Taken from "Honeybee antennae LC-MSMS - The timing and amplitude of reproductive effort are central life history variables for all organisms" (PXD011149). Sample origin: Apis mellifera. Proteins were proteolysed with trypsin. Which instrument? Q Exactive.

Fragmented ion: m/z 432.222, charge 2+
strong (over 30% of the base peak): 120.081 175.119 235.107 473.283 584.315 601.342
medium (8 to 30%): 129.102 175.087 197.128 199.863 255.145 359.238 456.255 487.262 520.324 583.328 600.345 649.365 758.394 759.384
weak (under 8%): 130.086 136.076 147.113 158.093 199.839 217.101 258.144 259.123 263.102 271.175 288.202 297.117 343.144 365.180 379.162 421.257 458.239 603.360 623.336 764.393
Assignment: DFQNAIR
Chance of being right: 0.99
Modified residues: none; Theoretical neutral mass: 862.4297 Da; Share of listed intensity explained: 60%; Bond coverage: 5 of 6; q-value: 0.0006; Source protein: OBP15 (677664, A0A8U1BZE2); Position in protein: 21-27; Taxon: Apis mellifera; Observed mass: 862.429 Da; Order taken from the database: D1-F2
Explained peaks: 120.081 Imm-F | 158.093 y1-NH3 | 175.119 y1 | 235.107 a2 | 263.102 b2 | 271.175 y2-NH3 | 288.202 y2 | 359.238 y3 | 456.255 y4-NH3 | 473.283 y4 | 584.315 y5-NH3 | 601.342 y5